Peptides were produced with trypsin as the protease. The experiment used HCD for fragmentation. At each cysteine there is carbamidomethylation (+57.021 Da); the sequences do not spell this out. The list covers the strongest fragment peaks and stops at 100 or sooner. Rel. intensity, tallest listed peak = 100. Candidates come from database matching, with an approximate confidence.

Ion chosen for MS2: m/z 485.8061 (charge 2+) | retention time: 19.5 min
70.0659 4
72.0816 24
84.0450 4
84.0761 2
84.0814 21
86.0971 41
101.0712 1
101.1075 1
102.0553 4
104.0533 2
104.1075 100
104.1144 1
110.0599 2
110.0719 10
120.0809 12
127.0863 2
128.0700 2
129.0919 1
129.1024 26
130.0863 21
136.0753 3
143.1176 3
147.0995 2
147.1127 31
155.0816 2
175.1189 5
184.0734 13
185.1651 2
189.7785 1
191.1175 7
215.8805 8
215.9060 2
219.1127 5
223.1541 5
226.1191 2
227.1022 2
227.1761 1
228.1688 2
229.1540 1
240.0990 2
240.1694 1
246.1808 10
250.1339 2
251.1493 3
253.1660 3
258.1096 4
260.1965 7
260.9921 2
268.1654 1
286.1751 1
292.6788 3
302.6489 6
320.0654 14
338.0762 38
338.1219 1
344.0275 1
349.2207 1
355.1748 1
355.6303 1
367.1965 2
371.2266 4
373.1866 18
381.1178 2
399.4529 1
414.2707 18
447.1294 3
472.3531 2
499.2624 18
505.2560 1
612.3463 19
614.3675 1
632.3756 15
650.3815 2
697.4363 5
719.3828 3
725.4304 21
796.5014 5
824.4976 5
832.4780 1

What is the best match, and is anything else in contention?
LRNDILVK, 95%

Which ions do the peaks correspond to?
immonium V at 72.08; immonium K-NH3 at 84.08; immonium L/I at 86.10; immonium K at 101.11; y1-H2O at 129.10; y1-NH3 at 130.09; y1 at 147.11; y2-H2O at 228.17; y2-NH3 at 229.15; y2 at 246.18; b4++ at 250.13; b2-NH3 at 253.17; y4 at 472.35; b4 at 499.26; b5 at 612.35; a6 at 697.44; b6 at 725.43; a7 at 796.50; b7 at 824.50

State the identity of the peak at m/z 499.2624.
Ion: b4. m/z: 499.2624. Corresponds to the first 4 residues (LRND), charge 1+.